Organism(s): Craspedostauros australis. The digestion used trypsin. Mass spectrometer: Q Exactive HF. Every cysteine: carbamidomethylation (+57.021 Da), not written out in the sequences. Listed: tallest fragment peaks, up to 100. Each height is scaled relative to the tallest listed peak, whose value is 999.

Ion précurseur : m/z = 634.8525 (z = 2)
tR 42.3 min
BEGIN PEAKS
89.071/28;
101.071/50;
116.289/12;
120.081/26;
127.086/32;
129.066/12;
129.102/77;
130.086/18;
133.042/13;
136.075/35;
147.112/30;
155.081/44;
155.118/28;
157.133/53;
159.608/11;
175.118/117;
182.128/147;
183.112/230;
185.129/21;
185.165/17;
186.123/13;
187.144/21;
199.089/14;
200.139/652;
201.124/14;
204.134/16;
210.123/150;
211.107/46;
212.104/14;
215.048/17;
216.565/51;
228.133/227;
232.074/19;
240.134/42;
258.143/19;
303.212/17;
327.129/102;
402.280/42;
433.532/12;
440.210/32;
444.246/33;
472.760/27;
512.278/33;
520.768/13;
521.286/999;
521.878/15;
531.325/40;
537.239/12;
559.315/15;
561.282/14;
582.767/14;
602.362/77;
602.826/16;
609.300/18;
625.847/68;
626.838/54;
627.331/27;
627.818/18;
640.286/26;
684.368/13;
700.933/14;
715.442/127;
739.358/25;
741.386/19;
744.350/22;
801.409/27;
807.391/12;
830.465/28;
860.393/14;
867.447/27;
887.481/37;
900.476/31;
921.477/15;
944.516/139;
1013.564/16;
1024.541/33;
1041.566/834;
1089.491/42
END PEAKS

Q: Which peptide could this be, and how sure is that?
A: QVPGGDLAEVKR
Certainty: near certain

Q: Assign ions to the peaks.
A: y1 at 175.118 | y2 at 303.212 | y3 at 402.280 | y4 at 531.325 | y5 at 602.362 | y6 at 715.442 | y7 at 830.465 | y8 at 887.481 | y8²⁺ at 444.246 | y9 at 944.516 | y9²⁺ at 472.760 | y10 at 1041.566 | y10²⁺ at 521.286 | b2 at 228.133 | y10-NH3 at 1024.541 | y10-H2O²⁺ at 512.278 | b2-H2O at 210.123 | b2-NH3 at 211.107 | a1 at 101.071 | a2 at 200.139 | precursor-H2O²⁺ at 625.847 | PG-CO internal at 127.086 | PG internal at 155.081 | LA-CO internal at 157.133 | LA internal at 185.129 | PGG internal at 212.104 | PGGD internal at 327.129 | PGGDL internal at 440.210

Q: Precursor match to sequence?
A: The calculated m/z equals 634.8515; accordingly, the error equals +1.6 ppm.